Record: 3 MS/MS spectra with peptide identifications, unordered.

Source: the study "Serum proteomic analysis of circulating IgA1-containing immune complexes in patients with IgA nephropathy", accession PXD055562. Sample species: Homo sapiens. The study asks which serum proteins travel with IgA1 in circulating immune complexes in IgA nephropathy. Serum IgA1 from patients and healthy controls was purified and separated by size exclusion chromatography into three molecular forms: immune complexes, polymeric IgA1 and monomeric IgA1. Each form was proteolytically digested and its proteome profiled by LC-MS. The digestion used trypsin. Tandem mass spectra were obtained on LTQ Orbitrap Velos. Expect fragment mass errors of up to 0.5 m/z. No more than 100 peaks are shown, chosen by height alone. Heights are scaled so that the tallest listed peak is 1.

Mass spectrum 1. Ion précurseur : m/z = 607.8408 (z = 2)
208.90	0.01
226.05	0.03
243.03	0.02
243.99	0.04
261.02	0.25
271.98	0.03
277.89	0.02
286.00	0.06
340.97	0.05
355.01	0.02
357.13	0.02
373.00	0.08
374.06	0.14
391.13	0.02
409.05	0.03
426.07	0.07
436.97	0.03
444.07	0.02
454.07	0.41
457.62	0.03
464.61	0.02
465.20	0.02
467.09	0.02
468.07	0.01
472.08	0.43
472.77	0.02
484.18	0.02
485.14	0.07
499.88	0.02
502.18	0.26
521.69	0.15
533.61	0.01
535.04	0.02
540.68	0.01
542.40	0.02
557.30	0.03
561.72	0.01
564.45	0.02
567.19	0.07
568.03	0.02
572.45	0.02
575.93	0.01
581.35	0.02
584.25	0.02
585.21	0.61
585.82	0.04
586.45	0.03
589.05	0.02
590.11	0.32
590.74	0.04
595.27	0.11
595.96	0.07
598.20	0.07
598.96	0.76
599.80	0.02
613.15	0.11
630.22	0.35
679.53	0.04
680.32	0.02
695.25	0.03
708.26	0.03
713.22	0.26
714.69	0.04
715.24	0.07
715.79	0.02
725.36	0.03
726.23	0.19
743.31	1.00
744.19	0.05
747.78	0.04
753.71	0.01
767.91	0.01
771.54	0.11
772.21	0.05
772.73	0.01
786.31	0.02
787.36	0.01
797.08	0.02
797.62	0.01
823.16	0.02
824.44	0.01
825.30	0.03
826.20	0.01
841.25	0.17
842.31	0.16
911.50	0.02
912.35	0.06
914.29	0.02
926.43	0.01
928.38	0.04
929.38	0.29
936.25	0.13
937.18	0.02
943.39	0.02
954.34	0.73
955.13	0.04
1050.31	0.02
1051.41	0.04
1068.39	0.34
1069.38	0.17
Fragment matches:
y(7)	743.31
parent-H2O 2+	598.96
b(5)	585.21
b(4) or y(4)	472.08
b(4)-H2O	454.07
y(6)	630.22
b(7)-NH3	726.23
y(6)-NH3	613.15
y(3)	373.00
b(5)-H2O	567.19
a(7)	715.24
y(7) iso1	744.19
b(8)-NH3	825.30
y(2)	271.98
b(9)	943.39
b(5)-H2O iso1	568.03
b(8)-NH3 iso1	826.20
Possible sequences:
1. [+42.0106]-EAKTLGTVTPR (confidence 95%)
Monoisotopic mass: 1213.6667 Da
Protein: Cyclin-dependent kinase 2-interacting protein (CINP, Q9BW66)
Order not shown by the fragments: E1-T4, G6-V8, P10-R11

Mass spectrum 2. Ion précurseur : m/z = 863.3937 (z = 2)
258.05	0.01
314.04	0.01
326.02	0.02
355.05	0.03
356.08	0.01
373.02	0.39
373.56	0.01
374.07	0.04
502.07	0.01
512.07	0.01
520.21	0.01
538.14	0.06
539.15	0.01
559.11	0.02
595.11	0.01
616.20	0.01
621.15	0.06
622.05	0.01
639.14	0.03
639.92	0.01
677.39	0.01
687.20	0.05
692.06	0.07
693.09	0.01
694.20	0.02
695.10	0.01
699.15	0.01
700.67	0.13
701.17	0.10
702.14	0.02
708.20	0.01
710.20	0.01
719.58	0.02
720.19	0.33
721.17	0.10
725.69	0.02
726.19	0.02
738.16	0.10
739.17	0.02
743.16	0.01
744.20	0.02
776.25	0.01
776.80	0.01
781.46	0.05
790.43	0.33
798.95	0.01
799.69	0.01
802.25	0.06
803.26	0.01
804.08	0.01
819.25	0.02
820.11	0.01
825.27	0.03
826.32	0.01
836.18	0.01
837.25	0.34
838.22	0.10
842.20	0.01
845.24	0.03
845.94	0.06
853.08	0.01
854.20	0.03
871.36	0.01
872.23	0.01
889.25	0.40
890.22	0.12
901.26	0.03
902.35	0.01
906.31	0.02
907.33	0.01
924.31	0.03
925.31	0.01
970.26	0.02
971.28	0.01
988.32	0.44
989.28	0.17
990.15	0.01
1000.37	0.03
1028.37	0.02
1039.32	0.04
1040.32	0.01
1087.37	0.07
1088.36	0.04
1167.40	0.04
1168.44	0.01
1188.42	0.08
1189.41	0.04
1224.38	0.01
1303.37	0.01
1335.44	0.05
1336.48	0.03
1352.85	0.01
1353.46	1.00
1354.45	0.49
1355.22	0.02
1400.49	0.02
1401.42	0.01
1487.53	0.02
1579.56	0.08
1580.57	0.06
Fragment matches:
y(8) or b(8)	988.32
y(3)-H2O	373.02
b(6)-H2O or y(6)-H2O	720.19
b(13) 2+	790.43
y(6)	738.16
b(13)	1579.56
b(13) iso1	1580.57
b(11)	1335.44
b(11) iso1	1336.48
y(7)	825.27
parent-H2O 2+	854.20
b(7)	901.26
y(6) iso1	739.17
b(7) iso1	902.35
y(7) iso1	826.32
Possible sequences:
1. VHFKEPYSDMTDEK (confidence 90%)
Monoisotopic mass: 1724.7716 Da
Protein: Coiled-coil domain-containing protein 15 (CCDC15, Q0P6D6)
Order not shown by the fragments: V1-Y7, D9-T11, D12-E13

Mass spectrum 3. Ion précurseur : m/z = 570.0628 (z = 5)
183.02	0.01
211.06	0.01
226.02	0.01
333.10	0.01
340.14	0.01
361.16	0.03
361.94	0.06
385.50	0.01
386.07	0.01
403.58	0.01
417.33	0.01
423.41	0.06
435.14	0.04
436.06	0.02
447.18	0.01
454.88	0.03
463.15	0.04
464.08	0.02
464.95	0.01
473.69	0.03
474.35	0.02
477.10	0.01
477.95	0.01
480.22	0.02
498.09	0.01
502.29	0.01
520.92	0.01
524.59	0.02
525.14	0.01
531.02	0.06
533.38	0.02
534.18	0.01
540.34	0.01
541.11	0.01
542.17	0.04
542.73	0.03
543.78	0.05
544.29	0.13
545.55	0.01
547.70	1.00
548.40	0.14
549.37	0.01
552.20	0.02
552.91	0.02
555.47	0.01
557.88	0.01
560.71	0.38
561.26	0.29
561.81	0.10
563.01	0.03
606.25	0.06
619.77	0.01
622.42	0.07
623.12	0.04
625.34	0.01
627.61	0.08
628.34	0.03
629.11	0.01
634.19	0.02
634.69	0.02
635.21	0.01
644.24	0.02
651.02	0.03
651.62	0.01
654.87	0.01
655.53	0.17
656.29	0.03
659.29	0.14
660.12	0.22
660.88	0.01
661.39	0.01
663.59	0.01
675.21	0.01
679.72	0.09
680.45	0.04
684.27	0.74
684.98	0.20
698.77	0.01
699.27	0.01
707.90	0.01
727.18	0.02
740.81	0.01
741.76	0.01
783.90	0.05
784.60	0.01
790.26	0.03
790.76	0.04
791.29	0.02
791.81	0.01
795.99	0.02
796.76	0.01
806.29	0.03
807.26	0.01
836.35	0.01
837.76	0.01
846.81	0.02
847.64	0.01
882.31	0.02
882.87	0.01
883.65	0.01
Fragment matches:
a(5)	561.26
y(3)	435.14
b(4)	474.35
Possible sequences:
1. TSREDMFSEKQDIPFVEQEDPYR (confidence 90%)
Monoisotopic mass: 2845.2865 Da
Protein: Transmembrane protein 131-like (TMEM131L, A2VDJ0)
Order not shown by the fragments: T1-E4, D5-D20, P21-R23